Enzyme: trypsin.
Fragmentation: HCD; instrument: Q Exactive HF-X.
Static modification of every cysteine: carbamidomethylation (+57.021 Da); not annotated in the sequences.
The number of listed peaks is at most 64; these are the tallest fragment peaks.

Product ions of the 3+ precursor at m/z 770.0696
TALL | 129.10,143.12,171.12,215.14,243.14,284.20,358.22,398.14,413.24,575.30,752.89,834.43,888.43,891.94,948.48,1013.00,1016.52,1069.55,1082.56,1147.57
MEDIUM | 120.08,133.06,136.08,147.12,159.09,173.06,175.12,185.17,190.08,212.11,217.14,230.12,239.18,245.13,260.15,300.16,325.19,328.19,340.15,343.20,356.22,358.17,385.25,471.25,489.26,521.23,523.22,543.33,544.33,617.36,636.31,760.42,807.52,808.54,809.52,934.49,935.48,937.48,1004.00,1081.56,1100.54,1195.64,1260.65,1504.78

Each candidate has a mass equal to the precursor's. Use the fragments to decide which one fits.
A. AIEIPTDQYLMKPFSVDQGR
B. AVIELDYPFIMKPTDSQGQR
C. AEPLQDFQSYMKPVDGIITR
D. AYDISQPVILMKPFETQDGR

Option B. The b and y ions that match come to 1 for A, 16 for B, 1 for C and 1 for D.

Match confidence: firm
Fragment annotation:
y1	175.12
y5	575.30
y8	888.43
y9	1016.52
y10	1147.57
y11	1260.65
y13	1504.78
y13^2	752.89
y14^2	834.43
y15^2	891.94
y16^2	948.48
y17^2	1013.00
y18^2	1069.55
b2	171.12
b3	284.20
b4	413.24
y17-H2O^2	1004.00
a2	143.12
a4	385.25
internal-IE-CO	215.14
internal-PF-CO	217.14
internal-IE	243.14
internal-PF	245.13
internal-MK	260.15
internal-ELD-H2O	340.15
internal-IEL	356.22
internal-ELD	358.17
internal-PFI	358.22
internal-IELD	471.25
internal-PFIM	489.26
internal-ELDY	521.23
internal-DYPF	523.22
internal-PFIMK	617.36
immonium F	120.08
immonium Y	136.08